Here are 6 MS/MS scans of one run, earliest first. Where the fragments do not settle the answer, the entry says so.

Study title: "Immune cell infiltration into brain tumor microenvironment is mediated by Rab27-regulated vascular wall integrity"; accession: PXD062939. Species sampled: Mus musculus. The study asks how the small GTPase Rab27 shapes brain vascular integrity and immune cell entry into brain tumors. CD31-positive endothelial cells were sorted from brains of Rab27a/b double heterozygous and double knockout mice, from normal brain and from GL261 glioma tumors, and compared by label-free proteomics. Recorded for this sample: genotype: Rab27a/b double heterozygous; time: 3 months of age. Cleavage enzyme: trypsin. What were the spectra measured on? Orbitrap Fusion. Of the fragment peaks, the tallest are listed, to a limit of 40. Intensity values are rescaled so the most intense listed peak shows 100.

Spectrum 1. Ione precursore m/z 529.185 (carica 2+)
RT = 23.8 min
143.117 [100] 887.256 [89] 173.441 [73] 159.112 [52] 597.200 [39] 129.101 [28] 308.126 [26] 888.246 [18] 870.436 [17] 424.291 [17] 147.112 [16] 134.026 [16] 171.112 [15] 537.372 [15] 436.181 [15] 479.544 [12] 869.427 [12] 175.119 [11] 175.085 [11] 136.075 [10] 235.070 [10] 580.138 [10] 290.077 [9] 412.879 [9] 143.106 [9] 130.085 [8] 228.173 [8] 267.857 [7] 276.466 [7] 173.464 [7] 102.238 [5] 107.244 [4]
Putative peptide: GIC[+58.0055]EC[+58.0055]GAC[+58.0055]K [strong, 90%]
Protein's organism: Mus musculus
Peaks accounted for: 147.112 -> y1 +K; 308.126 -> y2 +C[+58.0055]; 436.181 -> y4 +GA; 597.200 -> y5 +C[+58.0055]; 887.256 -> y7 +C[+58.0055]E; 171.112 -> b2 +GI; 129.101 -> y1-H2O; 130.085 -> y1-NH3; 143.117 -> a2; 290.077 -> internal C[+58.0055]GA

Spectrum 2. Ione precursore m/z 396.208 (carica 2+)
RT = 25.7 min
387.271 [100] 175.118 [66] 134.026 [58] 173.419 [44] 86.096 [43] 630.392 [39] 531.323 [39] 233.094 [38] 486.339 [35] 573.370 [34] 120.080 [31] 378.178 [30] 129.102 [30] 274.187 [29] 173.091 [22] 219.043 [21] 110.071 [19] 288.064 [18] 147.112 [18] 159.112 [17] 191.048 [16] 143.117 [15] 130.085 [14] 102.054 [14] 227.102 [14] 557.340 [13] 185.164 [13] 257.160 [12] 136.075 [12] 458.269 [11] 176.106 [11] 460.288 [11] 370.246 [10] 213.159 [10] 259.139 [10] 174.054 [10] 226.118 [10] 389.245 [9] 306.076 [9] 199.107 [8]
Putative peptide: C[+58.0055]GSVLVR [strong, 90%]
Peaks accounted for: 175.118 -> y1 +R; 274.187 -> y2 +V; 387.271 -> y3 +L; 486.339 -> y4 +V; 573.370 -> y5 +S; 630.392 -> y6 +G; 219.043 -> b2 +C[+58.0055]G; 306.076 -> b3 +S; 257.160 -> y2-NH3; 370.246 -> y3-NH3; 288.064 -> b3-H2O; 134.026 -> a1; 191.048 -> a2; 185.164 -> internal VL-CO; 213.159 -> internal VL; 86.096 -> imm L/I

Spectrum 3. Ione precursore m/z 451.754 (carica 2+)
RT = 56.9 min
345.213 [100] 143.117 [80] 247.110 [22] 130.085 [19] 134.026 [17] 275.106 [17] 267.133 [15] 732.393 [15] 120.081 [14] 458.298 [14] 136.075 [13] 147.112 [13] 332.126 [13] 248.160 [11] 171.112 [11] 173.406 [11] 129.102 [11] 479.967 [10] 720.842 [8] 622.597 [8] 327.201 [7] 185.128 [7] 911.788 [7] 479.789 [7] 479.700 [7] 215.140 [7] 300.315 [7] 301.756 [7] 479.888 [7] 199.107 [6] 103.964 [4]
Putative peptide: GLC[+58.0055]IIPTK [strong, 90%]
Protein's organism: Mus musculus
Peaks accounted for: 147.112 -> y1 +K; 248.160 -> y2 +T; 345.213 -> y3 +P; 458.298 -> y4 +I; 732.393 -> y6 +C[+58.0055]I; 171.112 -> b2 +GL; 332.126 -> b3 +C[+58.0055]; 129.102 -> y1-H2O; 130.085 -> y1-NH3; 327.201 -> y3-H2O; 143.117 -> a2; 199.107 -> internal PT; 247.110 -> internal LC[+58.0055]-CO; 275.106 -> internal LC[+58.0055]

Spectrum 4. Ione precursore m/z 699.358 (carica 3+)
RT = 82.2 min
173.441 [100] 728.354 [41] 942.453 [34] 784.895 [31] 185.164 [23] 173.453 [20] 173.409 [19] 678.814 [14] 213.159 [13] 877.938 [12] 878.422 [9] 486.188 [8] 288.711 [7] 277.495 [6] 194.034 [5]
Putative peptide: LVEWIVVQC[+58.0055]GPDVGRPDR [strong, 90%]
Protein's organism: Mus musculus
Peaks accounted for: 678.814 -> y12^2+; 728.354 -> y13^2+ +V; 784.895 -> y14^2+ +I; 877.938 -> y15^2+ +W; 942.453 -> y16^2+ +E; 213.159 -> b2 +LV; 185.164 -> a2

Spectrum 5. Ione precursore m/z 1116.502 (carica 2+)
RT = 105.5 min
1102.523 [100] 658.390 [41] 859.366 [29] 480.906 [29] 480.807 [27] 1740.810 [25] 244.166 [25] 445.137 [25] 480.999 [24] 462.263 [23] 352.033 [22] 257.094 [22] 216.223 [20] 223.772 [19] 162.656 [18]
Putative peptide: AVSSFFSGSC[+58.0055]VPC[+58.0055]ADPVAFPK [weak, 60%] or other [weak, 40%]
Peaks accounted for: 244.166 -> y2 +PK; 462.263 -> y4 +AF; 658.390 -> y6 +PV; 1102.523 -> y10; 445.137 -> internal PC[+58.0055]AD

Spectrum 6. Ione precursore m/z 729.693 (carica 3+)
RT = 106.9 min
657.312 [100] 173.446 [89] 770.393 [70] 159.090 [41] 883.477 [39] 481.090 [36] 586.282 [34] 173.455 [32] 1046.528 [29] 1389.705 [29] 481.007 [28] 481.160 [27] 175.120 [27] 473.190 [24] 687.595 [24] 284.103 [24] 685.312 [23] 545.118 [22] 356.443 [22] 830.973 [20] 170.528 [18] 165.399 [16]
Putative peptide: WNQQQLDDLYLIAIC[+58.0055]HR [strong, 90%]
Protein's organism: Mus musculus
Peaks accounted for: 175.120 -> y1 +R; 473.190 -> y3 +C[+58.0055]H; 586.282 -> y4 +I; 657.312 -> y5 +A; 770.393 -> y6 +I; 883.477 -> y7 +L; 1046.528 -> y8 +Y; 1389.705 -> y11 +DDL; 685.312 -> b5; 284.103 -> b2-NH3; 159.090 -> imm W